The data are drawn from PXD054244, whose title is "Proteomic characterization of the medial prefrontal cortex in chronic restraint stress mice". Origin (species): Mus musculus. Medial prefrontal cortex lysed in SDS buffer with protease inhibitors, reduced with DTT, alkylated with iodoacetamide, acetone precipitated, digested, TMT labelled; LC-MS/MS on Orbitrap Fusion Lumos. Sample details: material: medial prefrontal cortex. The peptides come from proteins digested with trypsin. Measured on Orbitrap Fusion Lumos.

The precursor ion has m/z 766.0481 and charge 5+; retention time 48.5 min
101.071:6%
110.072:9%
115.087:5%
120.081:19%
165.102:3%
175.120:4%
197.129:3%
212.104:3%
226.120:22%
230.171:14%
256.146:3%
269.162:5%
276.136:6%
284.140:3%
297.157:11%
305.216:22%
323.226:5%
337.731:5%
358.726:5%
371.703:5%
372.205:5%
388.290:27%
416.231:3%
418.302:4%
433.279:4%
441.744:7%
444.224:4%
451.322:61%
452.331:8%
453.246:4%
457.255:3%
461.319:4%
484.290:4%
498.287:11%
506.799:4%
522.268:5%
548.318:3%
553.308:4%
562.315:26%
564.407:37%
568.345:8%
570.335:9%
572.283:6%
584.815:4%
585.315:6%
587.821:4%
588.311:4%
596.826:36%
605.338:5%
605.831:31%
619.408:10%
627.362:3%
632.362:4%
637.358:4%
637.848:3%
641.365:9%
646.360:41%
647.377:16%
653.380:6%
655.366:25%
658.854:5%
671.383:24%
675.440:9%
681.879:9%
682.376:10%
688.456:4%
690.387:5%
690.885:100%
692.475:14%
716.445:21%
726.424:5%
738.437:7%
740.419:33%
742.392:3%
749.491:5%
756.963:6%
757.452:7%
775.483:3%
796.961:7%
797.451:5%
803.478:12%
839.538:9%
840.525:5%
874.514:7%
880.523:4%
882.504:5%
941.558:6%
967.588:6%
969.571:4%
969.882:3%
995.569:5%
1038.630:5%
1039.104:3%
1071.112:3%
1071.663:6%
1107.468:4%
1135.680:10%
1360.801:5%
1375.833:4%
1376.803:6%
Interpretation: [+304.2071]-QHTPNLQSVAVLASPWK[+304.2071]PQPAGAFQLK[+304.2071] - 99%
Modified residues: a TMTpro tag on the N-terminus, a TMTpro tag on K17 and a TMTpro tag on K27
Precursor error: +4.3 ppm
Share of listed intensity explained: 68%
Measured neutral mass: 3825.204 Da
Stretches of unproven order: P4-N5, A13-K17, P18-Q19, G22-A23, F24-Q25
What each peak is: [(101.071, "Imm-Q"), (110.072, "Imm-H"), (120.081, "Imm-F"), (212.104, "int PN"), (226.120, "int PQ"), (256.146, "int PW-CO"), (276.136, "int FQ"), (284.140, "int PW"), (297.157, "int QPA"), (305.216, "whole tag"), (433.279, "b1"), (441.744, "b5^2+"), (444.224, "int PAGAF"), (451.322, "y1"), (453.246, "int PNLQ"), (498.287, "b6^2+"), (522.268, "int PQPAGA"), (553.308, "b2-NH3"), (562.315, "b7^2+"), (564.407, "y2"), (568.345, "y8^2+"), (570.335, "b2"), (572.283, "int PAGAFQ"), (596.826, "b8-H2O^2+"), (605.831, "b8^2+"), (646.360, "b9-H2O^2+"), (655.366, "b9^2+"), (671.383, "b3"), (675.440, "y3-NH3"), (681.879, "b10-H2O^2+"), (682.376, "b10-NH3^2+"), (690.885, "b10^2+"), (716.445, "int PWK[+304.2071]"), (740.419, "b11^2+"), (796.961, "b12^2+"), (803.478, "int SPWK[+304.2071]"), (839.538, "y4"), (941.558, "int PWK[+304.2071]PQ"), (967.588, "y6"), (995.569, "b6"), (1038.630, "y7"), (1135.680, "y8"), (1360.801, "y10")]